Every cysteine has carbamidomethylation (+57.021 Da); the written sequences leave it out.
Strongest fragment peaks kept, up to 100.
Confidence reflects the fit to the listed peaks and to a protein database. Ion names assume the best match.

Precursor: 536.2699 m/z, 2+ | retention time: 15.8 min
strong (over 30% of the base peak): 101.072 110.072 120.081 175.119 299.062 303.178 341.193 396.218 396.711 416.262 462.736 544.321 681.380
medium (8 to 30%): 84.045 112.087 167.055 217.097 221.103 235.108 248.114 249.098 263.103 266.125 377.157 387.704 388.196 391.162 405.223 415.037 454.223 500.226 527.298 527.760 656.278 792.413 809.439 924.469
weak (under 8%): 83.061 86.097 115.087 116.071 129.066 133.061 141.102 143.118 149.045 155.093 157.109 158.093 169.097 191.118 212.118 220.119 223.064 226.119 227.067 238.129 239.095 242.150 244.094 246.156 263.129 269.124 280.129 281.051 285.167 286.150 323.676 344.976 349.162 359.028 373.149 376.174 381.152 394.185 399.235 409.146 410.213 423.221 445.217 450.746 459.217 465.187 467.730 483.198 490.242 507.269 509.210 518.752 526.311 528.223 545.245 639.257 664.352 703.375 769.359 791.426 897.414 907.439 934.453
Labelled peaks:
  84.045 immonium Q-NH3
  86.097 immonium L/I
  101.072 immonium Q
  110.072 immonium H
  112.087 immonium R-NH3
  120.081 immonium F
  157.109 y1-H2O
  158.093 y1-NH3
  175.119 y1
  235.108 a2
  238.129 internal-QH-CO
  242.150 internal-QL
  244.094 internal-DQ
  263.103 b2
  266.125 internal-QH
  285.167 y2-H2O
  286.150 y2-NH3
  303.178 y2
  341.193 y5(2+)
  373.149 b3-H2O
  381.152 internal-DQH
  391.162 b3
  394.185 internal-QHQ
  396.711 y6-NH3(2+)
  399.235 y3-NH3
  405.223 y6(2+)
  416.262 y3
  454.223 y7-NH3(2+)
  462.736 y7(2+)
  500.226 a4
  507.269 internal-QHQL
  509.210 internal-DQHQ
  526.311 y4-H2O
  527.298 y4-NH3
  527.760 precursor-NH3(2+)
  528.223 b4
  544.321 y4
  639.257 b5-NH3
  656.278 b5
  664.352 y5-NH3
  681.380 y5
  769.359 b6
  792.413 y6-NH3
  809.439 y6
  897.414 b7
  907.439 y7-NH3
  924.469 y7
Proposed sequence: FDQHQLQR
Certainty: 99%
Alternatives: none found
Modified residues: none; Formula: C46H70N16O14; Calculated monoisotopic mass: 1070.5257 Da; Bonds covered: 7 of 7; Source protein: Cytochrome c1 (petC, P13627); Residues: 229-236; Species: Paracoccus denitrificans; Observed mass: 1070.525 Da; Residues the ladder does not order: none

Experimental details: The sample was obtained from Paracoccus denitrificans PD1222. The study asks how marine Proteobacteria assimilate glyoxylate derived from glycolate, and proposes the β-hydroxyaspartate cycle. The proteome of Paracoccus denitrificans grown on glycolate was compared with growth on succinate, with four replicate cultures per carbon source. Mid-exponential cells in minimal medium with succinate or glycolate; SDS lysis with heat and sonication, TCEP reduction, iodoacetamide alkylation, SP3 cleanup, trypsin digestion, C18 desalting; LC-MS/MS on Q Exactive. The sample: strain: PD1222; material: cells; time: mid-exponential phase; extract: SDS lysate, tryptic peptides (SP3). The peptides result from digestion with trypsin. The instrument used was Q Exactive.